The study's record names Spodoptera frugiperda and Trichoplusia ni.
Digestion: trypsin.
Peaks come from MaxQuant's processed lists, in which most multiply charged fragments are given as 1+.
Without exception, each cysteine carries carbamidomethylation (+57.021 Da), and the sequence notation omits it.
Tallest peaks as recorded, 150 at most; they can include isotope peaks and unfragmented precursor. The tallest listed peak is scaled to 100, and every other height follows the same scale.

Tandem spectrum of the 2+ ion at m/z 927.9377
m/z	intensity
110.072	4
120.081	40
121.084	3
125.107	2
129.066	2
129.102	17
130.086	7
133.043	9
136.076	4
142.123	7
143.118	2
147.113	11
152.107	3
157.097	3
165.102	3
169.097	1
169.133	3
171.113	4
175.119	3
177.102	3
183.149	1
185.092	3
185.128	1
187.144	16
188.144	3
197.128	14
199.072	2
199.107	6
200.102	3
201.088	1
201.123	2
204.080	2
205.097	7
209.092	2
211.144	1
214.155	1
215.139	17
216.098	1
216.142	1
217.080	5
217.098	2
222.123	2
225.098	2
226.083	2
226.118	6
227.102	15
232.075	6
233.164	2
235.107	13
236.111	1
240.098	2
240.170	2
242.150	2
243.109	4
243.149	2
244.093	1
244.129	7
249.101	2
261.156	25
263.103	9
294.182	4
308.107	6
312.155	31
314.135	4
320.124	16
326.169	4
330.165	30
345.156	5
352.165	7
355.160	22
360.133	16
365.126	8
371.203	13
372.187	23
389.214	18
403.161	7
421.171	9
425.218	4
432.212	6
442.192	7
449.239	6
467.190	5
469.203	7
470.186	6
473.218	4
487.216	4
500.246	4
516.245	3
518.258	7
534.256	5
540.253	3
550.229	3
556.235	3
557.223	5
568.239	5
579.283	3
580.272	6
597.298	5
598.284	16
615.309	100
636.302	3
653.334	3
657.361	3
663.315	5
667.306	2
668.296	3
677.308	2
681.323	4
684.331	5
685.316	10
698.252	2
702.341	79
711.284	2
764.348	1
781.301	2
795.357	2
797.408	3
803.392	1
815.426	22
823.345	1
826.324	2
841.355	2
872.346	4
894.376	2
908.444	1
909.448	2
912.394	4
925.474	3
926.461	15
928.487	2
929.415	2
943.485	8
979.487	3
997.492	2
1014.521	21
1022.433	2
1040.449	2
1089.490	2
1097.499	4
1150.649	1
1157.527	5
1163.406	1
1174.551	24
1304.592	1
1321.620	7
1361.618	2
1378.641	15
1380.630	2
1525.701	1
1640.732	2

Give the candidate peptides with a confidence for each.
LTDFGFCAQISPEQNK
Estimated confidence: 99%
Other possibilities: none close

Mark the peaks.
120.081 [imm F] | 121.084 [imm F M+1] | 129.102 [y1-H2O] | 130.086 [y1-NH3] | 133.043 [imm C(cam)] | 147.113 [y1] | 157.097 [SP-CO internal] | 177.102 [FG-CO internal] | 185.092 [SP internal] | 187.144 [a2] | 197.128 [b2-H2O] | 199.072 [TD-H2O internal] | 199.107 [PE-CO internal] | 200.102 [AQ internal] | 201.123 [IS internal] | 204.080 [CA-CO internal] | 205.097 [FG internal] | 209.092 [PE-H2O internal] | 214.155 [QI-CO internal] | 215.139 [b2] | 216.142 [b2 M+1] | 217.080 [TD internal] | 227.102 [PE internal] | 232.075 [CA internal] | 235.107 [DF-CO internal] | 236.111 [DF-CO internal M+1] | 242.150 [QI internal] | 243.109 [QN internal] | 244.129 [y2-NH3] | 261.156 [y2] | 263.103 [DF internal] | 308.107 [FC internal] | 312.155 [b3-H2O] | 314.135 [SPE internal] | 320.124 [DFG internal] | 330.165 [b3] | 352.165 [FGF internal] | 355.160 [PEQ internal] | 360.133 [CAQ internal] | 365.126 [GFC internal] | 371.203 [y3-H2O] | 372.187 [y3-NH3] | 389.214 [y3] | 421.171 [TDFG internal] | 442.192 [SPEQ internal] | 467.190 [DFGF internal] | 469.203 [PEQN internal] | 473.218 [CAQI internal] | 500.246 [y4-H2O] | 516.245 [b5-H2O] | 518.258 [y4] | 534.256 [b5] | 597.298 [y5-H2O] | 598.284 [y5-NH3] | 615.309 [y5] | 653.334 [a6] | 663.315 [b6-H2O] | 681.323 [b6] | 684.331 [y6-H2O] | 685.316 [y6-NH3] | 702.341 [y6] | 797.408 [y7-H2O] | 815.426 [y7] | 823.345 [b7-H2O] | 841.355 [b7] | 894.376 [b8-H2O] | 912.394 [b8] | 925.474 [y8-H2O] | 943.485 [y8] | 997.492 [y9-NH3] | 1014.521 [y9] | 1022.433 [b9-H2O] | 1040.449 [b9] | 1157.527 [y10-NH3] | 1174.551 [y10] | 1304.592 [y11-NH3] | 1321.620 [y11] | 1361.618 [y12-NH3] | 1378.641 [y12] | 1525.701 [y13] | 1640.732 [y14]

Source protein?
non-specific serine/threonine protein kinase (LOC118262202, A0A9R0CU19, Spodoptera frugiperda), residues 450 to 465 (shared; other genes: 2).